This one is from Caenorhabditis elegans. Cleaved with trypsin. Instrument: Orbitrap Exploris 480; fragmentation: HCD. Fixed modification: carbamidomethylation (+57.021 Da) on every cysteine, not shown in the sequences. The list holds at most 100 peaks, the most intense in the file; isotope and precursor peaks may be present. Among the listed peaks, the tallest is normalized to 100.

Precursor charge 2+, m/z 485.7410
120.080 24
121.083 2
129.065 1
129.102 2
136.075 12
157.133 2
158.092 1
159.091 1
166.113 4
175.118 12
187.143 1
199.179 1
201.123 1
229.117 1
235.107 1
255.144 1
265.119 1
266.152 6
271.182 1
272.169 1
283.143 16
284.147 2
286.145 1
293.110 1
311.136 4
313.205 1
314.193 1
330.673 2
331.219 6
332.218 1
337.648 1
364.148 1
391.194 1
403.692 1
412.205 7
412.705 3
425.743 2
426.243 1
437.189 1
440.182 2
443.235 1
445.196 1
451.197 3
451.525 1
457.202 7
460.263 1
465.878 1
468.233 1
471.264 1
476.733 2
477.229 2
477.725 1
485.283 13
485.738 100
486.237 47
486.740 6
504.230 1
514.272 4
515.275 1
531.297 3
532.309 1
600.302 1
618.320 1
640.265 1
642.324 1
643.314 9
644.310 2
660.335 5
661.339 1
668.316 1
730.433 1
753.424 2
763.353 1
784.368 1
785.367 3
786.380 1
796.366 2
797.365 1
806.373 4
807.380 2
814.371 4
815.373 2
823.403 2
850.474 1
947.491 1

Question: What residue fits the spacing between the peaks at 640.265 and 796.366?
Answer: The step is 156.101; arginine (R) has residue mass 156.101 and matches it.

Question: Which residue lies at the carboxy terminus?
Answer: Arginine, i.e. R.

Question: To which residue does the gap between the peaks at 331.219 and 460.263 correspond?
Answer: Gap: 129.044 | Match: glutamate (E) | Residue mass: 129.043

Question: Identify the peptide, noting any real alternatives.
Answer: FYEAERR (confidence 99%)

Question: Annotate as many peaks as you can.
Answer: 485.74 parent²⁺, 486.24 parent²⁺ 13C, 120.08 immonium F, 283.14 a2, 136.08 immonium Y, 175.12 y1, 643.31 y5-NH3, 412.21 y6²⁺, 266.15 y4²⁺, 486.74 parent²⁺ 13C2, 331.22 y2, 660.34 y5, 311.14 b2, 806.37 y6-NH3, 514.27 y4-NH3, 412.71 y6²⁺ 13C, 531.30 y4, 330.67 y5²⁺, 796.37 b6, 284.15 a2 13C, 477.23 parent-NH3²⁺, 807.38 y6-NH3 13C, 823.40 y6, 440.18 b3, 476.73 parent-H2O²⁺, 121.08 immonium F 13C, 293.11 internal-YE, 403.69 y6-NH3²⁺, 642.32 y5-H2O, 797.37 b6 13C, 661.34 y5 13C, 443.24 y3-NH3, 314.19 y2-NH3, 460.26 y3, 364.15 internal-YEA, 515.28 y4-NH3 13C, 640.27 b5, 313.21 y2-H2O, 265.12 internal-YE-CO, 158.09 y1-NH3

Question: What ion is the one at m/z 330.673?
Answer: The ion observed at m/z 330.673 is y5²⁺. It represents the last 5 residues (EAERR), charge 2+.

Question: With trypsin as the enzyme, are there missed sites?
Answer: Total missed: 1 (after R6).